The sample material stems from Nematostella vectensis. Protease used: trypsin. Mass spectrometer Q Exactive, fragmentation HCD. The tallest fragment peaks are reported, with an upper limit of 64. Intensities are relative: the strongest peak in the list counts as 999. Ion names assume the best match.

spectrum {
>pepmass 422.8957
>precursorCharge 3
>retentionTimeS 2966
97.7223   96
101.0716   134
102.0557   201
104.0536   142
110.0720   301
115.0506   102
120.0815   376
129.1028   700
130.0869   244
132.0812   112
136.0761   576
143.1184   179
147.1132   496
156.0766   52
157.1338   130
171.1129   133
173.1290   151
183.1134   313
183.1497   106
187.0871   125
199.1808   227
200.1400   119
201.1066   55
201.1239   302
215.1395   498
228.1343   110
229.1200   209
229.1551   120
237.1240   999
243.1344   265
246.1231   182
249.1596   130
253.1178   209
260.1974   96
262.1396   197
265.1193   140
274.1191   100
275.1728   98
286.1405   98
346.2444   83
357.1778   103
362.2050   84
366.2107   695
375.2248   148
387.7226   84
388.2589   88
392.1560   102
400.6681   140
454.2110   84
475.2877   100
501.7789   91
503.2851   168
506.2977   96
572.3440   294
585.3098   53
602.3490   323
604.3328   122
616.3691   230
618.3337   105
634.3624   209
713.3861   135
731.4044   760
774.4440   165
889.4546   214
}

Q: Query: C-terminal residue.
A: K (lysine).

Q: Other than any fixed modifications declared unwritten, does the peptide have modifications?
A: No, none to report.

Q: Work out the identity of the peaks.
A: y1 147.1132, y3 346.2444, y4 475.2877, y5 604.3328, y7 774.4440, y7++ 387.7226, y9++ 501.7789, b2 265.1193, y1-H2O 129.1028, y1-NH3 130.0869, a2 237.1240, internal-LDG 286.1405, immonium E 102.0557, immonium Y 136.0761

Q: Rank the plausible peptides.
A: TYLDGLEEAKK
Probability correct: 99%

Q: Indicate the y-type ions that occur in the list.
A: y1, y3, y4, y5, y7 and y9.